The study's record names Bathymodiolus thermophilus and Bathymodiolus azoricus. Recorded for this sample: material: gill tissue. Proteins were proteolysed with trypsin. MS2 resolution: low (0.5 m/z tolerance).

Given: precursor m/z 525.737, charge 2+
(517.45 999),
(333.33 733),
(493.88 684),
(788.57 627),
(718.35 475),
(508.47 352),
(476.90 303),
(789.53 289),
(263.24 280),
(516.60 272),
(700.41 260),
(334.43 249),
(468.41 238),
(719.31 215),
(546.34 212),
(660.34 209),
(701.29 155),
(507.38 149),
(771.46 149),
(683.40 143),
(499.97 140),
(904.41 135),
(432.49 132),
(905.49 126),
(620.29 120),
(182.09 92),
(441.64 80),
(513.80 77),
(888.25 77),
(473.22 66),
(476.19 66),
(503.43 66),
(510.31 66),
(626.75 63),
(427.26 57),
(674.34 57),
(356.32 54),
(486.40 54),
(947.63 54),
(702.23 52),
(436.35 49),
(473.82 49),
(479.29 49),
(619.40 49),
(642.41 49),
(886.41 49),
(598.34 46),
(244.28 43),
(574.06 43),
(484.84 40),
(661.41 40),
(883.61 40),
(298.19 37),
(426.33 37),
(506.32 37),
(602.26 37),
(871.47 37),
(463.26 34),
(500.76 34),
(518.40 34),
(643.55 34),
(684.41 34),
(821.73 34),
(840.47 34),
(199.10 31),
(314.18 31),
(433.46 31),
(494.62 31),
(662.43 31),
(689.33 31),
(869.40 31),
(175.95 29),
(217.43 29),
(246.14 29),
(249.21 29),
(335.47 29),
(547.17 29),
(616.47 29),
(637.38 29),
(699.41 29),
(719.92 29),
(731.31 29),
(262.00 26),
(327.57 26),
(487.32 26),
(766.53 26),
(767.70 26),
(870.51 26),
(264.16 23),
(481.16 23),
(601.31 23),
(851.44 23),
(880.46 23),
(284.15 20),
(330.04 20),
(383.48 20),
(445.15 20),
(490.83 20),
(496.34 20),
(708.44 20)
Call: DM(+15.99)QNNVWK - very high, 99%
Chemical formula: C44H67N13O15S
Theoretical neutral mass: 1049.4600 Da
Backbone bonds with an ion: 7 of 7
Measured neutral mass: 1049.459 Da
Order not shown by the fragments: none
Fragment ions:
b2	263.24
y2	333.33
y3	432.49
y3 isotope	433.46
y7 2+	468.41
p-H2O 2+	516.60
y4	546.34
y4 isotope	547.17
b5-H2O	601.31
b5-NH3	602.26
b5	619.40
y5	660.34
y5 isotope	661.41
b6-H2O	700.41
b6-H2O isotope	701.29
b6	718.35
b6 isotope	719.31
y6-NH3	771.46
y6	788.57
y6 isotope	789.53
b7-H2O	886.41
b7	904.41